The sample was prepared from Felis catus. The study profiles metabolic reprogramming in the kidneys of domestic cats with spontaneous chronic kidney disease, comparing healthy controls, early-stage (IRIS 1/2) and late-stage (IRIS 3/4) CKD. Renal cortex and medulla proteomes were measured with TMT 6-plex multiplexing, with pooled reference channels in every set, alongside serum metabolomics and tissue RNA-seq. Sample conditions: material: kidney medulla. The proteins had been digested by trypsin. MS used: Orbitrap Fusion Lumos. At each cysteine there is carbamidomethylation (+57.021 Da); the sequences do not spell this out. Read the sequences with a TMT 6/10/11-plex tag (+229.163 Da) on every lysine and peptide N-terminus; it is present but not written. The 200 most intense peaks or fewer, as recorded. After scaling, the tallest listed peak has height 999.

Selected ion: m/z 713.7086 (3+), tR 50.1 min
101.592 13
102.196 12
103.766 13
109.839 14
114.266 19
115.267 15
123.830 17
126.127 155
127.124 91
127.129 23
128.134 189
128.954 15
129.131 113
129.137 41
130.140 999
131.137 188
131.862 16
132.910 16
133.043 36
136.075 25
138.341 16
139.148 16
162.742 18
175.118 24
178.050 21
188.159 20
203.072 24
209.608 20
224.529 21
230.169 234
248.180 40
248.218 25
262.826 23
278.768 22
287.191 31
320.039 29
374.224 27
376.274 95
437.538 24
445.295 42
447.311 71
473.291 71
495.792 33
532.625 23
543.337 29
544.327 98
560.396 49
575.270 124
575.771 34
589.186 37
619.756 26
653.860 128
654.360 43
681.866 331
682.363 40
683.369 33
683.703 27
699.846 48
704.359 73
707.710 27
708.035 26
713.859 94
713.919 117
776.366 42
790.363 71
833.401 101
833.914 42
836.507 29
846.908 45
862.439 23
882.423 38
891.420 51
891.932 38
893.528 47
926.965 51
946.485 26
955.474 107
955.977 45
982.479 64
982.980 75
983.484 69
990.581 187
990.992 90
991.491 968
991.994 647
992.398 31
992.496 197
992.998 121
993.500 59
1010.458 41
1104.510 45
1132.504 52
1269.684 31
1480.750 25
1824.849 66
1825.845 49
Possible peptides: {"GSVACECRPGFELAK": "99%"}
Modifications: only the fixed ones; Molecular formula: C86[13C]8H153N23[15N]2O27S2; Explained intensity: 47%; Backbone bonds with an ion: 12 of 14; Neutral mass: 2138.104 Da; Residues whose order the peaks leave open: C7-R8, F11-E12
Ions assigned: 130.140 -> reporter, 230.169 -> tag ion, 128.134 -> reporter, 131.137 -> reporter, 990.581 -> y7, 126.127 -> reporter, 653.860 -> y9(2+), 575.270 -> b8(2+), 129.131 -> reporter, 833.401 -> b6, 544.327 -> b4, 376.274 -> y1, 127.124 -> reporter, 704.359 -> b5, 447.311 -> y2, 790.363 -> b12(2+), 473.291 -> b3, 1132.504 -> b8-17, 926.965 -> y14(2+), 560.396 -> y3, 893.528 -> y6, 846.908 -> b13(2+), 654.360 -> y9(2+)+i, 833.914 -> y12(2+), 445.295 -> a3, 129.137 -> reporter, 882.423 -> b14(2+), 133.043 -> imm C(cam), 575.771 -> b8(2+)+i, 495.792 -> y7(2+), 287.191 -> b1, 836.507 -> y5, 374.224 -> b2, 707.710 -> p-18(3+), 708.035 -> p-17(3+), 127.129 -> reporter